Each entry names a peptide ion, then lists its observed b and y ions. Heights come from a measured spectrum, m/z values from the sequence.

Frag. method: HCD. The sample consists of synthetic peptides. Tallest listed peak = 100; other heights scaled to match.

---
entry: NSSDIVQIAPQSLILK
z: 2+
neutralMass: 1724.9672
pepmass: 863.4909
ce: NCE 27
peakList:
  - [147.113, 3.0, "y1"]
  - [202.082, 21.0, "b2"]
  - [260.197, 9.0, "y2"]
  - [289.114, 4.0, "b3"]
  - [373.281, 5.0, "y3"]
  - [404.141, 57.0, "b4"]
  - [486.365, 3.0, "y4"]
  - [517.225, 34.0, "b5"]
  - [573.397, 5.0, "y5"]
  - [616.294, 20.0, "b6"]
  - [744.352, 13.0, "b7"]
  - [798.508, 76.0, "y7"]
  - [857.436, 15.0, "b8"]
  - [869.545, 100.0, "y8"]
  - [928.473, 8.0, "b9"]
  - [982.630, 46.0, "y9"]
  - [1110.688, 60.0, "y10"]
  - [1209.757, 59.0, "y11"]
  - [1322.841, 11.0, "y12"]
  - [1437.868, 6.0, "y13"]
  - [1524.900, 2.0, "y14"]

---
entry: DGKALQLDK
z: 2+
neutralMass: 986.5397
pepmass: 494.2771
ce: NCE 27
peakList:
  - [147.113, 27.3, "y1"]
  - [262.140, 27.3, "y2"]
  - [372.188, 9.1, "b4"]
  - [375.224, 18.2, "y3"]
  - [408.253, 18.2, "y7 2+"]
  - [436.764, 90.9, "y8 2+"]
  - [485.272, 100.0, "b5"]
  - [503.282, 9.1, "y4"]
  - [616.366, 27.3, "y5"]
  - [687.404, 54.5, "y6"]
  - [841.441, 18.2, "b8"]

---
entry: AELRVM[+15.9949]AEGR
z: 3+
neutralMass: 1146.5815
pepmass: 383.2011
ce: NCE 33
peakList:
  - [175.119, 23.5, "y1"]
  - [201.087, 32.3, "b2"]
  - [232.140, 76.5, "y2"]
  - [235.640, 2.9, "b4 2+"]
  - [361.183, 11.8, "y3"]
  - [417.716, 14.7, "y7 2+"]
  - [432.220, 26.5, "y4"]
  - [474.258, 100.0, "y8 2+"]
  - [538.779, 29.4, "y9 2+"]
  - [569.341, 2.9, "b5"]
  - [579.255, 5.9, "y5"]
  - [678.324, 8.8, "y6"]
  - [716.376, 8.8, "b6"]

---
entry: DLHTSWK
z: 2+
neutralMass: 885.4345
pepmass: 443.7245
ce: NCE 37
peakList:
  - [147.113, 100.0, "y1"]
  - [229.118, 2.0, "b2"]
  - [261.140, 2.0, "y4 2+"]
  - [329.669, 87.0, "y5 2+"]
  - [333.192, 68.0, "y2"]
  - [366.177, 88.0, "b3"]
  - [386.211, 6.0, "y6 2+"]
  - [420.224, 58.0, "y3"]
  - [467.225, 30.0, "b4"]
  - [521.272, 94.0, "y4"]
  - [554.257, 9.0, "b5"]
  - [658.331, 40.0, "y5"]
  - [740.336, 2.0, "b6"]

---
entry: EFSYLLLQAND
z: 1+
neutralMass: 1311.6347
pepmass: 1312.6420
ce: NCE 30
peakList:
  - [248.088, 16.4, "y2"]
  - [277.118, 21.9, "b2"]
  - [319.125, 16.4, "y3"]
  - [364.150, 19.2, "b3"]
  - [447.183, 31.5, "y4"]
  - [527.214, 35.6, "b4"]
  - [560.267, 17.8, "y5"]
  - [640.298, 100.0, "b5"]
  - [673.352, 5.5, "y6"]
  - [753.382, 78.1, "b6"]
  - [866.466, 20.5, "b7"]
  - [1065.562, 12.3, "b9"]

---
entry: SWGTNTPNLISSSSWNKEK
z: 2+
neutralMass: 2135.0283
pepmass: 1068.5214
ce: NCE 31
peakList:
  - [147.113, 5.9, "y1"]
  - [274.119, 26.5, "b2"]
  - [404.250, 5.9, "y3"]
  - [432.188, 8.8, "b4"]
  - [518.293, 17.7, "y4"]
  - [647.278, 8.8, "b6"]
  - [745.386, 20.6, "y13 2+"]
  - [791.405, 5.9, "y6"]
  - [795.910, 11.8, "y14 2+"]
  - [852.931, 5.9, "y15 2+"]
  - [878.437, 11.8, "y7"]
  - [903.455, 8.8, "y16 2+"]
  - [931.966, 26.5, "y17 2+"]
  - [965.469, 20.6, "y8"]
  - [971.458, 5.9, "b9"]
  - [1052.501, 70.6, "y9"]
  - [1165.585, 29.4, "y10"]
  - [1278.669, 8.8, "y11"]
  - [1392.712, 5.9, "y12"]
  - [1489.765, 100.0, "y13"]
  - [1590.812, 11.8, "y14"]
  - [1704.855, 5.9, "y15"]

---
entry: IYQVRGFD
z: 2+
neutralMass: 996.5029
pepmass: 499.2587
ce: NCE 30
peakList:
  - [134.045, 3.0, "y1"]
  - [277.155, 15.0, "b2"]
  - [361.185, 2.0, "y6 2+"]
  - [405.213, 5.0, "b3"]
  - [442.717, 9.0, "y7 2+"]
  - [494.236, 10.0, "y4"]
  - [593.304, 34.0, "y5"]
  - [660.383, 2.0, "b5"]
  - [717.404, 2.0, "b6"]
  - [721.363, 100.0, "y6"]
  - [864.473, 1.0, "b7"]
  - [884.426, 60.0, "y7"]

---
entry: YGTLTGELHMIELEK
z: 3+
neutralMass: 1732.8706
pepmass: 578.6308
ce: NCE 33
peakList:
  - [147.113, 32.0, "y1"]
  - [221.092, 50.0, "b2"]
  - [316.187, 2.0, "y5 2+"]
  - [322.140, 26.0, "b3"]
  - [389.239, 20.0, "y3"]
  - [450.236, 21.0, "y7 2+"]
  - [506.778, 16.0, "y8 2+"]
  - [518.282, 37.0, "y4"]
  - [571.300, 5.0, "y9 2+"]
  - [599.810, 37.0, "y10 2+"]
  - [631.366, 18.0, "y5"]
  - [650.334, 100.0, "y11 2+"]
  - [706.876, 30.0, "y12 2+"]
  - [757.400, 18.0, "y13 2+"]
  - [762.407, 32.0, "y6"]
  - [785.911, 34.0, "y14 2+"]
  - [899.466, 27.0, "y7"]
  - [1012.550, 12.0, "y8"]
  - [1141.592, 3.0, "y9"]
  - [1198.614, 14.0, "y10"]
  - [1299.661, 12.0, "y11"]

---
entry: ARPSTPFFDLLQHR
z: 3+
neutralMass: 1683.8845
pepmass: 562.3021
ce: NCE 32
peakList:
  - [175.119, 40.0, "y1"]
  - [305.669, 28.0, "b6 2+"]
  - [312.178, 33.0, "y2"]
  - [333.706, 15.0, "y5 2+"]
  - [379.203, 10.0, "b7 2+"]
  - [391.219, 13.0, "y6 2+"]
  - [440.236, 55.0, "y3"]
  - [464.754, 15.0, "y7 2+"]
  - [513.278, 100.0, "b5"]
  - [553.320, 63.0, "y4"]
  - [666.405, 49.0, "y5"]
  - [757.399, 97.0, "b7"]
  - [781.432, 72.0, "y6"]
  - [904.468, 13.0, "b8"]
  - [928.500, 59.0, "y7"]
  - [1019.495, 59.0, "b9"]
  - [1075.568, 13.0, "y8"]
  - [1132.579, 12.0, "b10"]

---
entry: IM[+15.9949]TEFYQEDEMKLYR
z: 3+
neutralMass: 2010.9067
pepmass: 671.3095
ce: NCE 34
peakList:
  - [175.119, 76.0, "y1"]
  - [261.127, 52.0, "b2"]
  - [338.182, 36.0, "y2"]
  - [362.174, 12.0, "b3"]
  - [451.266, 42.0, "y3"]
  - [491.217, 10.0, "b4"]
  - [542.261, 10.0, "y8 2+"]
  - [579.361, 34.0, "y4"]
  - [606.290, 29.0, "y9 2+"]
  - [687.822, 41.0, "y10 2+"]
  - [710.402, 44.0, "y5"]
  - [761.356, 33.0, "y11 2+"]
  - [825.877, 10.0, "y12 2+"]
  - [839.444, 51.0, "y6"]
  - [876.401, 19.0, "y13 2+"]
  - [954.471, 85.0, "y7"]
  - [1083.514, 100.0, "y8"]
  - [1211.573, 70.0, "y9"]
  - [1374.636, 41.0, "y10"]
  - [1521.704, 15.0, "y11"]

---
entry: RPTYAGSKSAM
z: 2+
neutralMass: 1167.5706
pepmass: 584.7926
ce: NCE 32
peakList:
  - [150.058, 36.0, "y1"]
  - [221.095, 19.0, "y2"]
  - [308.127, 11.0, "y3"]
  - [355.209, 4.0, "b3"]
  - [431.233, 10.0, "b8 2+"]
  - [436.222, 8.0, "y4"]
  - [474.749, 94.0, "b9 2+"]
  - [510.267, 68.0, "b10 2+"]
  - [518.272, 7.0, "b4"]
  - [589.309, 18.0, "b5"]
  - [646.331, 36.0, "b6"]
  - [733.363, 100.0, "b7"]
  - [861.458, 76.0, "b8"]
  - [948.490, 13.0, "b9"]

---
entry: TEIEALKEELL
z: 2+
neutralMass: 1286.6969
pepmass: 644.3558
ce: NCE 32
peakList:
  - [132.102, 20.0, "y1"]
  - [231.098, 100.0, "b2"]
  - [245.186, 15.0, "y2"]
  - [344.182, 15.0, "b3"]
  - [473.224, 6.0, "b4"]
  - [544.261, 9.0, "b5"]
  - [631.366, 22.0, "y5"]
  - [657.345, 9.0, "b6"]
  - [744.450, 15.0, "y6"]
  - [785.440, 6.0, "b7"]
  - [815.487, 24.0, "y7"]
  - [914.483, 9.0, "b8"]
  - [944.530, 24.0, "y8"]
  - [1043.526, 30.0, "b9"]
  - [1057.614, 17.0, "y9"]
  - [1156.610, 6.0, "b10"]
  - [1186.656, 1.0, "y10"]

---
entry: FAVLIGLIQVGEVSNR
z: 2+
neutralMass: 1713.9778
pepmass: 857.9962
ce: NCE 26
peakList:
  - [175.119, 4.0, "y1"]
  - [219.113, 5.0, "b2"]
  - [289.162, 3.0, "y2"]
  - [318.181, 40.0, "b3"]
  - [376.194, 11.0, "y3"]
  - [431.265, 41.0, "b4"]
  - [475.262, 12.0, "y4"]
  - [544.349, 15.0, "b5"]
  - [601.371, 18.0, "b6"]
  - [604.305, 6.0, "y5"]
  - [661.326, 40.0, "y6"]
  - [714.455, 15.0, "b7"]
  - [760.395, 20.0, "y7"]
  - [827.539, 4.0, "b8"]
  - [888.453, 44.0, "y8"]
  - [1001.537, 47.0, "y9"]
  - [1054.666, 3.0, "b10"]
  - [1114.621, 16.0, "y10"]
  - [1171.643, 100.0, "y11"]
  - [1284.727, 35.0, "y12"]
  - [1397.811, 6.0, "y13"]